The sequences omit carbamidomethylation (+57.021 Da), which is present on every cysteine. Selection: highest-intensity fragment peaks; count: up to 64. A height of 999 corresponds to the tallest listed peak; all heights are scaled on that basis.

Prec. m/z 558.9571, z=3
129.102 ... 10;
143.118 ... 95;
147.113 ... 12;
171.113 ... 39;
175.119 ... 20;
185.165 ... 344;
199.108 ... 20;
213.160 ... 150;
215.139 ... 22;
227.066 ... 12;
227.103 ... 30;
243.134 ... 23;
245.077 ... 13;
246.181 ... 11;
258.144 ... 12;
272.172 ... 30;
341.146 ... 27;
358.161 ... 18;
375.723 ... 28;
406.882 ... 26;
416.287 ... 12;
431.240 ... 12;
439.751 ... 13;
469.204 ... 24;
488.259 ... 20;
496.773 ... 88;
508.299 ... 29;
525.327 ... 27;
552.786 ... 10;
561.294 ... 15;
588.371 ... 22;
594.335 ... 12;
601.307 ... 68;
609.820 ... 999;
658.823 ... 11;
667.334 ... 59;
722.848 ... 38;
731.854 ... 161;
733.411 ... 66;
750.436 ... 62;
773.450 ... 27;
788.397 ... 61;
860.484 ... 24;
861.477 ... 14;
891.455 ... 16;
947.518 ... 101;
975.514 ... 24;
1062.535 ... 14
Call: VLEDPENQPQPRPR (very strong)
Elemental formula: C71H115N23O24; Calculated mass: 1673.8485 Da; Matched intensity: 85%; Cleavages seen: 11 of 13; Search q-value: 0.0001; Protein's organism: Sparus aurata; Observed mass: 1673.849 Da; Residues whose order the peaks leave open: P9-Q10, P11-R12
Assigned peaks:
175.119: y(1)
185.165: a(2)
199.108: int PE-CO
213.160: b(2)
215.139: int LE-CO
227.066: int ED-H2O
227.103: int PE
243.134: int LE
245.077: int ED
272.172: y(2)
341.146: int PEN
358.161: int LED
375.723: y(6)++
431.240: y(7)-NH3++
439.751: y(7)++
469.204: int PENQ
488.259: y(8)-NH3++
496.773: y(8)++
508.299: y(4)-NH3
525.327: y(4)
552.786: y(9)-NH3++
561.294: y(9)++
601.307: y(10)-NH3++
609.820: y(10)++
658.823: y(11)-NH3++
667.334: y(11)++
722.848: y(12)-H2O++
731.854: y(12)++
733.411: y(6)-NH3
750.436: y(6)
788.397: y(13)++
861.477: y(7)-NH3
975.514: y(8)-NH3

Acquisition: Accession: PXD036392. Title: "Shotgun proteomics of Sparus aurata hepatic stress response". Sample source (organism): Sparus aurata. Sample conditions: material: liver; trial: overcrowding; time: 54 days. Proteolysis: trypsin. MS used: Q Exactive.